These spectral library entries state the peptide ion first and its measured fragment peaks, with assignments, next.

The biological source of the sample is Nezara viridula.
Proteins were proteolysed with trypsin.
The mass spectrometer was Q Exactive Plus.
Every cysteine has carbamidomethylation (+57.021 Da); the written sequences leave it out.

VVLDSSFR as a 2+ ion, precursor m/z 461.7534
70.066;11
72.081;775 "immonium V"
86.097;221 "immonium L/I"
120.081;18 "immonium F"
136.075;16
171.149;999 "a2"
175.119;63 "y1"
185.165;50 "internal-VL-CO"
199.144;445 "b2"
201.123;154 "internal-LD-CO"
213.159;27 "internal-VL"
229.118;57 "internal-LD"
305.161;27 "y2-NH3"
359.028;34
409.219;20 "y3"
429.088;30
496.251;345 "y4"
593.269;10 "y5-H2O"
611.278;302 "y5"
693.332;54
706.355;17 "y6-H2O"
724.362;791 "y6"
823.434;79 "y7"
824.426;28
How sure: confident, 99%